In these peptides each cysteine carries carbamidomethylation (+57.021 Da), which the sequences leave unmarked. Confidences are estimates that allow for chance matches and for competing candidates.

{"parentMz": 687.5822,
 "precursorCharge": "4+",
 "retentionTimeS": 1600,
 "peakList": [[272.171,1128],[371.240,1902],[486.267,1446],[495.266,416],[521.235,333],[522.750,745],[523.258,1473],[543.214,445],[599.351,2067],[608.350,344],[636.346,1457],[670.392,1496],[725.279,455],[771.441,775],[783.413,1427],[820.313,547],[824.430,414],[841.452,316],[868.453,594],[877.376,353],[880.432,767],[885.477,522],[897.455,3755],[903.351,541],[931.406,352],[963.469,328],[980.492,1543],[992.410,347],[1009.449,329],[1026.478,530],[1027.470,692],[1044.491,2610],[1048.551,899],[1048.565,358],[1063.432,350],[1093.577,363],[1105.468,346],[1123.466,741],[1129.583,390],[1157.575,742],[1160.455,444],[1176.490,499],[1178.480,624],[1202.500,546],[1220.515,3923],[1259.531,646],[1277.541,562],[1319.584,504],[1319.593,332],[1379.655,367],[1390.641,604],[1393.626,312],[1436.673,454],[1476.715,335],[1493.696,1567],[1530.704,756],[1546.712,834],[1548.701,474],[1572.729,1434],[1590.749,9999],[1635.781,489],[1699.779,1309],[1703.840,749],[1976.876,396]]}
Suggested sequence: GTNHLLFNM(+15.99)LPGGPPDYNTALDVPR and a sodium ion in place of a proton (+21.982 Da), position not fixed by the fragments 90%
Protein match: Exostosin-2 (EXT2, Q93063)
Organism: Homo sapiens
Precursor neutral mass: 2746.300 Da
Fragment assignments: y2 272.171; y3 371.240; y4 486.267; a5 495.266; b9++ 522.750; b5 523.258; internal-PGGPPD(+21.98) 543.214; y5 599.351; a6 608.350; b6 636.346; y6 670.392; y7 771.441; b7 783.413; y8-NH3 868.453; b8-NH3 880.432; y8 885.477; b8 897.455; b9-CH4SO 980.492; b9-H2O 1026.478; b9-NH3 1027.470; b9 1044.491; b10-CH4SO 1093.577; a10 1129.583; b10 1157.575; y12 1379.655; y13 1436.673; y14 1493.696; y15-H2O 1572.729; y15 1590.749; b16-CH4SO 1635.781; b16 1699.779; y16 1703.840; b18 1976.876

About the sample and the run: The sample derives from Homo sapiens. Conditions of this sample: strain: FreeStyle 293-F; material: purified recombinant protein complex (EXT1-EXT2); genotype: co-expression of N-terminally truncated EXT1 and EXT2 (His-tagged, secreted); extract: in-gel trypsin digest. The protein sample was treated with trypsin for digestion. The mass spectrometer was Q Exactive.